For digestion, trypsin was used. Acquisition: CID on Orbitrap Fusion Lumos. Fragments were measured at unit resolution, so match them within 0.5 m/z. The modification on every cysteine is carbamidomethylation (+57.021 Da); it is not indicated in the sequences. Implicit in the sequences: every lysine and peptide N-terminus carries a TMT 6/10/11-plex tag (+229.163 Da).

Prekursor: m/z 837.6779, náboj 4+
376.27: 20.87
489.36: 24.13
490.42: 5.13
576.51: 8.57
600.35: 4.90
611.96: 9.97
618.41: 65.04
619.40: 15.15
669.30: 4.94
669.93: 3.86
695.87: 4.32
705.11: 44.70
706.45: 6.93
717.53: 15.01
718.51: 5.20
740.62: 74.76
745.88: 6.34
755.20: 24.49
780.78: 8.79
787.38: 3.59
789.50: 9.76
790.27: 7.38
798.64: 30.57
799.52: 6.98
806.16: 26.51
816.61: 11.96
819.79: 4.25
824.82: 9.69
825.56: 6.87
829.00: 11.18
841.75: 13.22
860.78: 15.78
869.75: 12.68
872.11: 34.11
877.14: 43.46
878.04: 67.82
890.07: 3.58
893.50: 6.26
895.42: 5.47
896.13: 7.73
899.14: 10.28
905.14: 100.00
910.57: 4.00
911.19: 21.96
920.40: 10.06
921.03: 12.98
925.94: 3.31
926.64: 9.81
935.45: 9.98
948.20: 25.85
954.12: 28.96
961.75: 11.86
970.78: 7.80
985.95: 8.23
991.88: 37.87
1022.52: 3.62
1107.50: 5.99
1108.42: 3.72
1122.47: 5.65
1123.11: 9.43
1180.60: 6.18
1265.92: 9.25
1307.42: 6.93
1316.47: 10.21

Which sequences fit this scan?
#1 VTYSNVEEADAAMAASPHAVDGNTVELK	very high

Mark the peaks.
376.27 y1; 489.36 y2; 618.41 y3; 717.53 y4; 706.45 y11(2+); 755.20 y12(2+); 798.64 y13(2+); 869.75 y15(2+); 935.45 y16(2+); 970.78 y17(2+); 893.50 b6; 1022.52 b7; 611.96 b9(2+); 705.11 b11(2+); 740.62 b12(2+); 841.75 b14(2+); 877.14 b15(2+); 920.40 b16(2+); 1122.47 b20(2+); 1265.92 b23(2+); 1316.47 b24(2+); 600.35 y3-H2O; 961.75 y17-H2O(2+); 490.42 y2 isotope; 619.40 y3 isotope; 718.51 y4 isotope

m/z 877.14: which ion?
It is b15(2+) at m/z 877.14: the first 15 residues (VTYSNVEEADAAMAA), charge 2+.

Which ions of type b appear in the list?
b6, b7, b9, b11, b12, b14, b15, b16, b20, b23 and b24.

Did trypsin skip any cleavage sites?
None present.